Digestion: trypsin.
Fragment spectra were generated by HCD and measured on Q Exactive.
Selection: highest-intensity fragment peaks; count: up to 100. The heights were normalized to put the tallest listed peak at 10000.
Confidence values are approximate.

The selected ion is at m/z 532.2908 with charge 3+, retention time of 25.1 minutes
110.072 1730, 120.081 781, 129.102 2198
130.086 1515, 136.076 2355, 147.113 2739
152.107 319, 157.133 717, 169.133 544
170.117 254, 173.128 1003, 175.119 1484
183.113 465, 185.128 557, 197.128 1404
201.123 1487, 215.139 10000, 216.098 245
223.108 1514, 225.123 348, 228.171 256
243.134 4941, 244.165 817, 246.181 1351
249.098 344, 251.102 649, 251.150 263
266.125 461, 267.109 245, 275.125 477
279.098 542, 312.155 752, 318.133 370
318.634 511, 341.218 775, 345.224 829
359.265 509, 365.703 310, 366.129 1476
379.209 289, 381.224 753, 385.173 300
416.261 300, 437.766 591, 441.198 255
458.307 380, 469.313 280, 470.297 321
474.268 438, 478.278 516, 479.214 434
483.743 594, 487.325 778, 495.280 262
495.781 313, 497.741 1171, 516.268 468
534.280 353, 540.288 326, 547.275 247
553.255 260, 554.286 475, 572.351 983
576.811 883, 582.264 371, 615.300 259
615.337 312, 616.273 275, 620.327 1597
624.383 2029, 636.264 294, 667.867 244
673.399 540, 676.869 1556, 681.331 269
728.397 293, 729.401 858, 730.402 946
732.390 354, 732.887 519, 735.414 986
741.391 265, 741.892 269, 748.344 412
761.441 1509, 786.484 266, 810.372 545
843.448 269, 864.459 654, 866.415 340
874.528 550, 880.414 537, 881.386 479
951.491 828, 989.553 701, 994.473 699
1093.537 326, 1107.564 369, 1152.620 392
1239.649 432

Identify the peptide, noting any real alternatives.
  LELSYDIHHQLVK (0.99)

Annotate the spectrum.
147.11,y1+
246.18,y2+
359.27,y3+
487.33,y4+
244.17,y4++
624.38,y5+
761.44,y6+
381.22,y6++
874.53,y7+
437.77,y7++
989.55,y8+
495.28,y8++
1152.62,y9+
576.81,y9++
1239.65,y10+
620.33,y10++
676.87,y11++
741.39,y12++
243.13,b2+
129.10,y1-H2O+
130.09,y1-NH3+
228.17,y2-H2O+
469.31,y4-H2O+
470.30,y4-NH3+
667.87,y11-H2O++
732.39,y12-H2O++
225.12,b2-H2O+
215.14,a2+
223.11,int. SY-CO
251.10,int. SY
251.15,int. IH
266.13,int. HQ
275.13,int. HH
279.10,int. YD
341.22,int. QLV
366.13,int. SYD
379.21,int. HQL
478.28,int. HQLV
479.21,int. LSYD
516.27,int. IHHQ
110.07,H immonium
136.08,Y immonium
495.78,y8++ iso1
732.89,y12-H2O++ iso1
741.89,y12++ iso1
Likely interfering peptide: LSEYGVQLR/2 at m/z 532.79, with y1+ 175.12, b2+ 201.12, y3+ 416.26, y5+ 572.35, y6+ 735.41, y7+ 864.46, y8+ 951.49